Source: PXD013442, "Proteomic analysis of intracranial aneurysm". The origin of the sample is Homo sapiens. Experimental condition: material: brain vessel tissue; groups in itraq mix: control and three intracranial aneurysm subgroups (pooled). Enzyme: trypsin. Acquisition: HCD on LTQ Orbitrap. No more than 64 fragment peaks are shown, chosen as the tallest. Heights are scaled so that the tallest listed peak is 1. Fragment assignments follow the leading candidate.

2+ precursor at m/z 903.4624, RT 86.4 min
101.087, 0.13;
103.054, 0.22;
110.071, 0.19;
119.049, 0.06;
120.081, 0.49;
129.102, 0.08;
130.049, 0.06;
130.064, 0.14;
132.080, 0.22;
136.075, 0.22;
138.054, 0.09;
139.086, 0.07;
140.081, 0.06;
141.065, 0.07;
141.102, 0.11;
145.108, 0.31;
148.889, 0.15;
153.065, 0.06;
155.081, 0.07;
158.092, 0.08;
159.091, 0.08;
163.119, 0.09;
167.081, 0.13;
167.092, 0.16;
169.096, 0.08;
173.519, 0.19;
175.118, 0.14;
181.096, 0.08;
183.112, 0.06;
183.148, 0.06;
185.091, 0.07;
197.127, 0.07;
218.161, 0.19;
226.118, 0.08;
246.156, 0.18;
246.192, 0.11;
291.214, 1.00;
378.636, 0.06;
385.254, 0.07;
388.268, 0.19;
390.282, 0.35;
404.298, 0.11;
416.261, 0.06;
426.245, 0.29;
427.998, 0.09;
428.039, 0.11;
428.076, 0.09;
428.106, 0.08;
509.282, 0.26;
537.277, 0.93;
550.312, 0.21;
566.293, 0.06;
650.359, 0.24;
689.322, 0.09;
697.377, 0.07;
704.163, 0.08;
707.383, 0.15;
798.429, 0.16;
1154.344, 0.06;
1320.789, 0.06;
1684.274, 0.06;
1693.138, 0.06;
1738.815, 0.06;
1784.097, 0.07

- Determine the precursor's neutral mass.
  Result 1804.910 Da; calc: (m/z − 1.00728) × 2.

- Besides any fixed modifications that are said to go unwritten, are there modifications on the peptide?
  Yes, record an iTRAQ 4-plex tag on the N-terminus, carbamidomethylation on C10 and an iTRAQ 4-plex tag on K12.

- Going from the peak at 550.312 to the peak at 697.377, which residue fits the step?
  The step is 147.065; phenylalanine (F) has residue mass 147.068 and matches it.

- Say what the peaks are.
  imm. F at 120.081, imm. Y at 136.075, whole tag at 145.108, imm. W at 159.091, a1 at 218.161, b1 at 246.156, y1 at 291.214, y2 at 390.282, a3 at 509.282, b3 at 537.277, y3 at 550.312, b4 at 650.359, y4 at 697.377, b5 at 707.383, y5 at 798.429

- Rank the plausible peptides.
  {"(itraq4)-TYQIGWDTFC(cam)VK(itraq4)": 0.99}

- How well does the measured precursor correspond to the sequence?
  Theoretical m/z = 903.4604, thus error = +2.3 ppm.